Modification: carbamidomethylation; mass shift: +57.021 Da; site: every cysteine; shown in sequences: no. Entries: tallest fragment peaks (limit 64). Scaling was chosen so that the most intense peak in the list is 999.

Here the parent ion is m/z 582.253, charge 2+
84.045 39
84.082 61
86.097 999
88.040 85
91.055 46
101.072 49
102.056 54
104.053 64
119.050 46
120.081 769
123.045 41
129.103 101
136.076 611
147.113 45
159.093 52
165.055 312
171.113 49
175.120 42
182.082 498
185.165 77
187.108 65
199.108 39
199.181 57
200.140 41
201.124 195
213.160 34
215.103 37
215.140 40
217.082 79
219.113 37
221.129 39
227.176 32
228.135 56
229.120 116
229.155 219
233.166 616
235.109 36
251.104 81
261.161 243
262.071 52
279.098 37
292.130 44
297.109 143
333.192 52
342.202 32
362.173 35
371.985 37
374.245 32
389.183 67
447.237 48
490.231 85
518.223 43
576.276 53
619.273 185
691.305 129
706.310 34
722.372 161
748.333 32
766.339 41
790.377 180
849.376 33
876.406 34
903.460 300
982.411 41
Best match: TPYQEFTDY
Confidence in the match: 0.99
Also possible: none close
Modified residues: none
Formula: C54H70N10O19
Monoisotopic mass: 1162.4819 Da
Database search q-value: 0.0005
Protein match: Small ribosomal subunit protein uS5 (NEMVEDRAFT_v1g178799, A7RJJ7)
Protein positions: 248-256
Precursor neutral mass: 1162.491 Da
Specificity: one end was not made by the enzyme
Order taken from the database: T1-P2
Interpreted peaks: {"E-H2O immonium": 84.045, "D immonium": 88.040, "Q immonium": 101.072, "E immonium": 102.056, "F immonium": 120.081, "Y immonium": 136.076, "a2": 171.113, "y1": 182.082, "b2": 199.108, "y2-H2O": 279.098, "y2": 297.109, "b3": 362.173, "PYQ internal": 389.183, "b4": 490.231, "PYQE internal": 518.223, "b5": 619.273, "b6-H2O": 748.333, "b6": 766.339, "b7-H2O": 849.376, "b8": 982.411}

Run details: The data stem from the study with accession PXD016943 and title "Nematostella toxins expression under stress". Sample source (organism): Nematostella vectensis. Sample details: material: whole polyps (3 females pooled); strain: North Carolina population; treatment: control (20 °C, normal conditions). Proteolysis: trypsin. Mass spectrometer: Q Exactive. Fragmentation method: HCD.